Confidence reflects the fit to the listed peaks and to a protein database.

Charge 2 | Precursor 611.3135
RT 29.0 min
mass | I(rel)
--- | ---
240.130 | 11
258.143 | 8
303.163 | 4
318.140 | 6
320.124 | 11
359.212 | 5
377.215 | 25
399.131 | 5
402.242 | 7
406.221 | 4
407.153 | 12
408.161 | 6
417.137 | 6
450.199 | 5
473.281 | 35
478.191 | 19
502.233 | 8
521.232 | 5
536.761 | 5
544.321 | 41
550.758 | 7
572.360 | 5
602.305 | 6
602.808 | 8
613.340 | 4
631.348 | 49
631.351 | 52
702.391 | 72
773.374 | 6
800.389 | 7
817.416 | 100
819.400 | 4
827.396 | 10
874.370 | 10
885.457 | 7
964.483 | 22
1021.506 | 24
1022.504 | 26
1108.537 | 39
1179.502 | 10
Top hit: LSGFDASAANLR
How sure: 65%
Runners-up: LSGFDASAANIR, 35%
These differ only by I and L, which have the same mass.
Peak labels for the leading candidate: y3+ +NLR at 402.242, y4+ +A at 473.281, y5+ +A at 544.321, y6+ +S at 631.351, y7+ +A at 702.391, y8+ +D at 817.416, y9+ +F at 964.483, y10+ +G at 1021.506, y11+ +S at 1108.537, b3+ +LSG at 258.143, y6-H2O+ at 613.340, y8-NH3+ at 800.389, b3-H2O+ at 240.130, b5-H2O+ at 502.233, precursor-H2O++ at 602.305, precursor-NH3++ at 602.808, internal GFD at 320.124, internal SGFD at 407.153, y10+ isotope at 1022.504

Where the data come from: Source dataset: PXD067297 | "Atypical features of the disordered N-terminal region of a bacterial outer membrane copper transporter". Origin (species): Caulobacter vibrioides NA1000. The sample: strain: NA1000; medium: PYE. Protease: trypsin. Instrument: timsTOF Pro.